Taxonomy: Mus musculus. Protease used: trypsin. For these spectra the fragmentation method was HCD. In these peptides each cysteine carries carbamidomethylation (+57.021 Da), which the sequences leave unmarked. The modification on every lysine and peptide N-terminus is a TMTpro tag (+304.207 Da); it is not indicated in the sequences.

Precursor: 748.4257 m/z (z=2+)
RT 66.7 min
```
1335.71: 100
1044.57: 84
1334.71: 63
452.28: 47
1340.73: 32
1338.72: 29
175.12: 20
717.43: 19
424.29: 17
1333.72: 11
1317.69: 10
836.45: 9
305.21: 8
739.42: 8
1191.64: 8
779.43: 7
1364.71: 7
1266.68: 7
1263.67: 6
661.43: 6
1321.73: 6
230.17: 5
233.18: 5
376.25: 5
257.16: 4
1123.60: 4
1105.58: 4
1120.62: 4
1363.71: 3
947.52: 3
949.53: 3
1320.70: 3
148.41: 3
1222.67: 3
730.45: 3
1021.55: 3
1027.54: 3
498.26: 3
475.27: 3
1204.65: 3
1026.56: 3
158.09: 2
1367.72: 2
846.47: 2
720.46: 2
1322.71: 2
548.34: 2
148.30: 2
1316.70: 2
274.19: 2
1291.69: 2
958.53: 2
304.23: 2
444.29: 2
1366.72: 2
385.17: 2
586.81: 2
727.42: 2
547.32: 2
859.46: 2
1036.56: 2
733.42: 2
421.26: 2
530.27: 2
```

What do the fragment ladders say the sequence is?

For precursor m/z 748.4257 and charge 2+: neutral mass 1494.837 Da.

y ions, from the C-terminus, starting at water plus a proton (19.018):
y1 175.12: +156.10 = R
y2 274.19: +99.07 = V
y 547.32: +273.13 = perhaps C(+57.02) + L/I, or S + W (order unknown)
y 717.43: +170.11 = perhaps A + V, or G + L/I (order unknown)
y 846.47: +129.04 = E
y 947.52: +101.05 = T
y 1044.57: +97.05 = P
Delta (MH+ - last y): 451.27 = F with the terminal +304.21

b series read N-terminus first; origin at a proton (1.007):
b1 452.28: +451.27 = F with the terminal +304.21
b 779.43: +327.15 = a gap (residues unknown)
b 836.45: +57.02 = G
b 949.53: +113.08 = L/I
b 1036.56: +87.03 = S
b 1123.60: +87.04 = S
b 1222.67: +99.07 = V
b 1321.73: +99.06 = V
MH+ - H2O - last b ion: 156.10 = R

The match is FPTEGLSSVVR (calculated mass 1494.837 Da). Telling L from I takes more than these masses.

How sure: near certain, 99%
What each peak is: 175.12 [y1], 274.19 [y2], 547.32 [y5], 717.43 [y7], 846.47 [y8], 947.52 [y9], 1044.57 [y10], 452.28 [b1], 779.43 [b4], 836.45 [b5], 949.53 [b6], 1036.56 [b7], 1123.60 [b8], 1222.67 [b9], 1321.73 [b10], 158.09 [y1-NH3], 257.16 [y2-NH3], 1026.56 [y10-H2O], 1027.54 [y10-NH3], 1105.58 [b8-H2O], 1204.65 [b9-H2O], 424.29 [a1], 739.42 [precursor-H2O++], 385.17 [int PTEG], 498.26 [int PTEGL], 305.21 [tag ion]